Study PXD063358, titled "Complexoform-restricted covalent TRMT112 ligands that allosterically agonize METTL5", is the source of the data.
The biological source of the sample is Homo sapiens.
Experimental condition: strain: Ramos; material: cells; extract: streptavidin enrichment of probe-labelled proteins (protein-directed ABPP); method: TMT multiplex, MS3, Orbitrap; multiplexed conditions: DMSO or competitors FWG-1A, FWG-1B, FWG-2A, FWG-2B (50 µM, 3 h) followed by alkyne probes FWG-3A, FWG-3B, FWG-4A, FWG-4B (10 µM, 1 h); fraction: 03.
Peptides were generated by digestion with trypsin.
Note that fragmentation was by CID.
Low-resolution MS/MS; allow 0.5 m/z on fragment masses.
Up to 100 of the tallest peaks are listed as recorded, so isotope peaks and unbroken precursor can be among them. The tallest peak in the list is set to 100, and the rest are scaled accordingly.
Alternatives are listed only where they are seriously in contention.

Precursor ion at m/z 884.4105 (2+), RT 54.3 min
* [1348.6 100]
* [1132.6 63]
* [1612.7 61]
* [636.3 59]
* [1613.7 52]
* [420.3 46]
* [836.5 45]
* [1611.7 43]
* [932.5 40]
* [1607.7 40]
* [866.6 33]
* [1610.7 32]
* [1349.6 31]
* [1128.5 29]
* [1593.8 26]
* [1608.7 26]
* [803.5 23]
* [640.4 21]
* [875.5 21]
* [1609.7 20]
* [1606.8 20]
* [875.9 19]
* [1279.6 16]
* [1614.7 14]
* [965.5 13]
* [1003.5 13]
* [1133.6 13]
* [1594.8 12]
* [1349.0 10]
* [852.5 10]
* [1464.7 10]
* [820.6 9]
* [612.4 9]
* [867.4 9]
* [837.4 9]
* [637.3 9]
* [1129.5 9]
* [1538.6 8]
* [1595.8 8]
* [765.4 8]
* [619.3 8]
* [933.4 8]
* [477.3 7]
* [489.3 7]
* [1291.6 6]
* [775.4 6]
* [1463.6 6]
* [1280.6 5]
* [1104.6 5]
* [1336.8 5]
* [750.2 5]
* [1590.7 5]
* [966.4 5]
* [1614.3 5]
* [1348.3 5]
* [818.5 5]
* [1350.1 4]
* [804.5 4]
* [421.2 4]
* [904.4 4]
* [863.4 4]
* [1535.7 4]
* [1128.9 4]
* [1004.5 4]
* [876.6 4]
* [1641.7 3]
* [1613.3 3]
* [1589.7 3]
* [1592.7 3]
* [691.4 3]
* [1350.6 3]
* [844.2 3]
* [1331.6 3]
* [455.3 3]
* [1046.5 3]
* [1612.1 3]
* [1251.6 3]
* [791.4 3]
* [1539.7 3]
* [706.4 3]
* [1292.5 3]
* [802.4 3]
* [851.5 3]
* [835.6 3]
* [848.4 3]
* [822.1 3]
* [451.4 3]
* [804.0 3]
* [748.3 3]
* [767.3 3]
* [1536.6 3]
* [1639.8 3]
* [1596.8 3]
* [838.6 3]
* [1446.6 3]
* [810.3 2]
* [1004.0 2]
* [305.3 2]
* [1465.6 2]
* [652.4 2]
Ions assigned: 420.3 b1 | 421.2 b1+i | 477.3 b2 | 489.3 y4 | 612.4 a3 | 619.3 y5-NH3 | 636.3 y5 | 637.3 y5+i | 640.4 b3 | 748.3 y6-NH3 | 765.4 y6 | 775.4 a4 | 803.5 b4 | 818.5 y7-H2O | 836.5 y7 | 837.4 y7+i | 875.5 parent-H2O²⁺ | 904.4 a5 | 932.5 b5 | 933.4 b5+i | 965.5 y8 | 966.4 y8+i | 1003.5 b6 | 1104.6 a7 | 1128.5 y9 | 1132.6 b7 | 1133.6 b7+i | 1251.6 a8 | 1279.6 b8 | 1280.6 b8+i | 1291.6 y10 | 1292.5 y10+i | 1331.6 y11-NH3 | 1336.8 b9 | 1348.6 y11 | 1446.6 b10-H2O | 1464.7 b10 | 1465.6 b10+i | 1593.8 b11 | 1594.8 b11+i
Best candidate: [+304.2071]-DGYYEAEFGQER (99%)
Modified residues: a TMTpro tag on the N-terminus
Mass error: -0.4 ppm
Backbone bonds with an ion: 11 of 11
Species: Homo sapiens
Precursor neutral mass: 1766.806 Da
Residues the ladder does not order: none